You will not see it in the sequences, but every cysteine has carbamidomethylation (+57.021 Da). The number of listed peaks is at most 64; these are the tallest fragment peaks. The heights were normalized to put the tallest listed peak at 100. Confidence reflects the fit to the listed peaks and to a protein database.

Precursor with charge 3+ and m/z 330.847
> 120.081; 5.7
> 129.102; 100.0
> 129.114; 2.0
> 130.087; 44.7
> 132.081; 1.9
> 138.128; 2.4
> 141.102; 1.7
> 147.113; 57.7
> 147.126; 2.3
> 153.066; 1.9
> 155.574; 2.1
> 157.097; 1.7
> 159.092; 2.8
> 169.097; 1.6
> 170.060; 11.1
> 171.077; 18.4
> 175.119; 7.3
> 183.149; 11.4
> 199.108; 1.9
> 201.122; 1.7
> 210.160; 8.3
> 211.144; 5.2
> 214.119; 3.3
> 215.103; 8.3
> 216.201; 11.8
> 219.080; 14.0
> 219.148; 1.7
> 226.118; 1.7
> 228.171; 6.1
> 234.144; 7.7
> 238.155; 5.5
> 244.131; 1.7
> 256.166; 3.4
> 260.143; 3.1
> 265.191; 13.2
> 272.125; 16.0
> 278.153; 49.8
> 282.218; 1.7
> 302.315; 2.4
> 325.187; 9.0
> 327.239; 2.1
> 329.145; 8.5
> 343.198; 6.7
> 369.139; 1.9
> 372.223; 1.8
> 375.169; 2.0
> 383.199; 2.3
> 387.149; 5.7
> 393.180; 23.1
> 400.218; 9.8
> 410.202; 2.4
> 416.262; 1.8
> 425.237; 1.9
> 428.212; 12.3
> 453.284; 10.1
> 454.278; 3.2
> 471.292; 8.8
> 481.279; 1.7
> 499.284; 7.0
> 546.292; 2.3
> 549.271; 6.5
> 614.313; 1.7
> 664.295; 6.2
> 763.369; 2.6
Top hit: KVVEMEQK (confidence 0.80) or something unlisted (confidence 0.20)
Interpreted peaks: y1 147.113, y5 664.295, y6 763.369, b2 228.171, b3 327.239, y1-18 129.102, y1-17 130.087, b2-18 210.160, b2-17 211.144

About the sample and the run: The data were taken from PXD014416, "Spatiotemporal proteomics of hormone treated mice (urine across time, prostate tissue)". The sample was obtained from Mus musculus. Experimental condition: material: prostate; treatment: untreated; time: 8 weeks. Cleaved with trypsin. Instrument = Q Exactive; fragmentation = HCD.